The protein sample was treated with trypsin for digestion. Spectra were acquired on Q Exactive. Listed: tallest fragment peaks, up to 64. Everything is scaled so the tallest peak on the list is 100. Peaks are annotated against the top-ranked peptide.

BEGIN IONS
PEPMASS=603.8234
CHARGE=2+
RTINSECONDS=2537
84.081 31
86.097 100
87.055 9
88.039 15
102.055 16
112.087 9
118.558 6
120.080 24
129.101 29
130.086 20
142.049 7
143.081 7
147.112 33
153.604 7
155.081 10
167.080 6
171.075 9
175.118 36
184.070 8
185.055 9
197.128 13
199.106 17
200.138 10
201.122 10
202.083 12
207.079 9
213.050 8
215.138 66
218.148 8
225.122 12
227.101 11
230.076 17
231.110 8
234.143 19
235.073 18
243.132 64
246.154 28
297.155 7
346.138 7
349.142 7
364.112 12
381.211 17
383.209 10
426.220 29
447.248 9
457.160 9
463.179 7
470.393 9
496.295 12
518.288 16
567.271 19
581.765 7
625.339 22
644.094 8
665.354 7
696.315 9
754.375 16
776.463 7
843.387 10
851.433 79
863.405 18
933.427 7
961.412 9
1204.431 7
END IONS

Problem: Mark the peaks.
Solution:
y1+ +R	175.118
y2+ +A	246.154
y3+ +H	383.209
y4+ +L	496.295
y5+ +E	625.339
y6+ +E	754.375
y7+ +P	851.433
y7++	426.220
b2+ +EL	243.132
b2-H2O+	225.122
a1+	102.055
a2+	215.138
internal PE-CO	199.106
internal PE	227.101
immonium L/I	86.097
immonium R-NH3	112.087

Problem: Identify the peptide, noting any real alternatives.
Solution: ELLPEELHAR
Assignment confidence: 0.99
Probable second peptide in the scan: M(+15.99)SEFEADFSK, 2+, precursor 603.75. Ions: y1+ 147.112, y2+ 234.143, b2+ 235.073, b3+ 364.112, y3+ 381.211, y5+ 567.271, y6+ 696.315, y7+ 843.387